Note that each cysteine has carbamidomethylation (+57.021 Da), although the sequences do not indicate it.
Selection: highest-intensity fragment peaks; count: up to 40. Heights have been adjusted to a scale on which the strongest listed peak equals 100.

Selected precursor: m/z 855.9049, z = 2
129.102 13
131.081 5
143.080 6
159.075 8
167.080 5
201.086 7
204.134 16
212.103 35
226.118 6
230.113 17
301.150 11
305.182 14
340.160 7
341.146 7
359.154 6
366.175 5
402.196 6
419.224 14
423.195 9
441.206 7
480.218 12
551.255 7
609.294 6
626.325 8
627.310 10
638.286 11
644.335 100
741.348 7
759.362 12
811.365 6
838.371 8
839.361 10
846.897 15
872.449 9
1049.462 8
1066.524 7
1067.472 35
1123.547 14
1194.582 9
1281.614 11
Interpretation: ASAAESAGGHLDPQNTGK
Match probability: 99%
Elemental formula: C69H111N23O28; Monoisotopic mass: 1709.7969 Da; Bonds covered: 13 of 17; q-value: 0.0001; Taxon: Escherichia coli; Neutral mass: 1709.795 Da; Residues whose order the peaks leave open: A1-S2, G9-H10, P13-Q14, G17-K18
Fragment assignments:
129.102 13 y1-H2O
131.081 5 a2
143.080 6 int. AA
159.075 8 b2
167.080 5 unknown
201.086 7 int. AE
204.134 16 y2
212.103 35 b3-H2O
226.118 6 int. PQ
230.113 17 b3
301.150 11 b4
305.182 14 y3
340.160 7 int. PQN
341.146 7 int. DPQ
359.154 6 int. SAAE
366.175 5 int. HLD
402.196 6 y4-NH3
419.224 14 y4
423.195 9 int. GHLD
441.206 7 int. PQNT
480.218 12 unknown
551.255 7 unknown
609.294 6 unknown
626.325 8 y6-H2O
627.310 10 y6-NH3
638.286 11 b14-NH3(2+)
644.335 100 y6
741.348 7 y15(2+)
759.362 12 y7
811.365 6 a10
838.371 8 unknown
839.361 10 b10
846.897 15 precursor-H2O(2+)
872.449 9 y8
1049.462 8 b12-H2O
1066.524 7 y10
1067.472 35 b12
1123.547 14 y11
1194.582 9 y12
1281.614 11 y13

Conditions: Species sampled: Escherichia coli. Enzyme: trypsin. The fragmentation method was HCD, and the measurements were made on Q Exactive.